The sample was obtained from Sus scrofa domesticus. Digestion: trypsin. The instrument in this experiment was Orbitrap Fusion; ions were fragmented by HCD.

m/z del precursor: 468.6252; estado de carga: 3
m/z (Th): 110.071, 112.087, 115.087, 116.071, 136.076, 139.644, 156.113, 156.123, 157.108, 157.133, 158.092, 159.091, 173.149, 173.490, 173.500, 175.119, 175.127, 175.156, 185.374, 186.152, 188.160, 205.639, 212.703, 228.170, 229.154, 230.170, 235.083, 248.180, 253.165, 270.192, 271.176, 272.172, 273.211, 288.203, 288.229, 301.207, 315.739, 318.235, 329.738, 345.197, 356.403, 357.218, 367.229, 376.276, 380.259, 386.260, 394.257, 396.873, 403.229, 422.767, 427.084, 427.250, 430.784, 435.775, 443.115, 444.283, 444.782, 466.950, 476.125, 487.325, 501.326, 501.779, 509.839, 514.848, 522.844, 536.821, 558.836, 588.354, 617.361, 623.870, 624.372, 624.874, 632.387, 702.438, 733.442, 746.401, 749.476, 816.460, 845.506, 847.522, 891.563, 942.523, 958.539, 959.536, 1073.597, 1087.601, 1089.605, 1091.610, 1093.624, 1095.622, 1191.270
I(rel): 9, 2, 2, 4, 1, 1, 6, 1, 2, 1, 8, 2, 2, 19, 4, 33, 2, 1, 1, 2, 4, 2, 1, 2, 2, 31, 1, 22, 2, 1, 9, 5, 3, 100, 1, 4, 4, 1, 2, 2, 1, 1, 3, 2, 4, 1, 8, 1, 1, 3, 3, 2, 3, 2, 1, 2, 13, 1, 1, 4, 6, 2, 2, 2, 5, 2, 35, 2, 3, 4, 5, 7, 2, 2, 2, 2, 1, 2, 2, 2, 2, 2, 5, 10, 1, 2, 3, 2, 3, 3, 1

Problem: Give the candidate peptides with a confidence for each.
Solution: [TMT6plex]-AK[TMT6plex]ETLDLR [confident]

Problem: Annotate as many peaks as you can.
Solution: 112.087 -> imm. R-NH3, 157.108 -> y1-H2O, 158.092 -> y1-NH3, 175.119 -> y1, 230.170 -> cleaved tag, 270.192 -> y2-H2O, 271.176 -> y2-NH3, 273.211 -> a1, 288.203 -> y2, 301.207 -> b1, 329.738 -> b2 2+, 394.257 -> b3 2+, 403.229 -> y3, 435.775 -> b4-H2O 2+, 444.782 -> b4 2+, 501.326 -> b5 2+, 558.836 -> b6 2+, 588.354 -> int. K[TMT6plex]ET, 617.361 -> y5, 702.438 -> p 2+, 746.401 -> y6

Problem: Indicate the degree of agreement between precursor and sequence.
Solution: m/z calculated: 468.6256. Resulting error: -0.8 ppm.

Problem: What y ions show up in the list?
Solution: y1, y2, y3, y5 and y6.

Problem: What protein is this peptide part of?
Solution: Troponin I, cardiac muscle (TNNI3, A0A8D1N9E9), residues 226 to 233; number of other genes with the same peptide: 6.

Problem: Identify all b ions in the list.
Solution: b1, b2, b3, b4, b5 and b6.